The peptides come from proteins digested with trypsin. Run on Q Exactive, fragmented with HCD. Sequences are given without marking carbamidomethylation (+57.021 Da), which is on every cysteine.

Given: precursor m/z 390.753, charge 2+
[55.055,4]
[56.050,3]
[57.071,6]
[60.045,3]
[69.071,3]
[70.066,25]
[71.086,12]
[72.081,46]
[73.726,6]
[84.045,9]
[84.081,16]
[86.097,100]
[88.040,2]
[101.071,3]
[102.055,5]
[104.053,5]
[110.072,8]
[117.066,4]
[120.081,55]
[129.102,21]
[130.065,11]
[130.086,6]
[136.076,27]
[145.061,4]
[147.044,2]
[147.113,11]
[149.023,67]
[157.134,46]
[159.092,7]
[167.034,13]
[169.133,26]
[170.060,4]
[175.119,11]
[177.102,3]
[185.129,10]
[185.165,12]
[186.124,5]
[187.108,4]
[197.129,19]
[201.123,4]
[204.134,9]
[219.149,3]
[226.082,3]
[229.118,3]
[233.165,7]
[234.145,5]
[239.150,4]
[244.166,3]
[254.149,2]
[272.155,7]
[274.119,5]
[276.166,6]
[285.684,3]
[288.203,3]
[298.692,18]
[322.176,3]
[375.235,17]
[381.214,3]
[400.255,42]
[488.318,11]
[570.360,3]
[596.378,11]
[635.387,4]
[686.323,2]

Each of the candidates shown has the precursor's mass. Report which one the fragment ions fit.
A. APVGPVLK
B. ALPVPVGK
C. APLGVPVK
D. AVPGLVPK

B; ALPVPVGK.

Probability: 0.95
Annotation: 86.097 imm(L/I); 72.081 imm(V); 157.134 a2; 400.255 y4; 169.133 internal-PV-CO; 70.066 imm(P); 129.102 y1-H2O; 197.129 internal-PV; 298.692 y6^2; 84.081 imm(K-NH3); 147.113 y1; 596.378 y6; 185.129 b2; 204.134 y2; 130.086 y1-NH3; 186.124 y2-H2O; 187.108 y2-NH3; 254.149 internal-PVG